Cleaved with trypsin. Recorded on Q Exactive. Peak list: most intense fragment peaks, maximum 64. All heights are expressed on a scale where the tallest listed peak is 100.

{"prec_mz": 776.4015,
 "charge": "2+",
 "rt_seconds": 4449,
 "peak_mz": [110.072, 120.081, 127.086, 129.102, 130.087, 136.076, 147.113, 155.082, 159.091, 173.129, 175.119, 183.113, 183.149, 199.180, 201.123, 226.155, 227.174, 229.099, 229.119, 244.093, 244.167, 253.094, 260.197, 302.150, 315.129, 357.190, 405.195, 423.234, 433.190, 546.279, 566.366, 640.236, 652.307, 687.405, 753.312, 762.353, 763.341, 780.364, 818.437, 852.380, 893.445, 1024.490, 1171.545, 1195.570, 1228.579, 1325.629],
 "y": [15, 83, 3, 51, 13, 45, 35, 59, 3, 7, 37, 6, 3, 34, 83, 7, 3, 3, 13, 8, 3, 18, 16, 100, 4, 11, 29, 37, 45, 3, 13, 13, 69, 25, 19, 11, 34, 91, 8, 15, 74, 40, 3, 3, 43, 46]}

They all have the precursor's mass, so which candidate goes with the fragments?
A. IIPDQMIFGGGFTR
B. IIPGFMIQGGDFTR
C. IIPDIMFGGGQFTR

Select B (IIPGFMIQGGDFTR).

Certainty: 0.99
Peak assignments: 120.081 = Imm-F, 127.086 = int. PG-CO, 155.082 = int. PG, 175.119 = y1, 199.180 = a2, 227.174 = b2, 302.150 = int. PGF, 423.234 = y3, 433.190 = int. PGFM, 652.307 = y6, 762.353 = y7-H2O, 763.341 = y7-NH3, 780.364 = y7, 893.445 = y8, 1024.490 = y9, 1171.545 = y10, 1228.579 = y11, 1325.629 = y12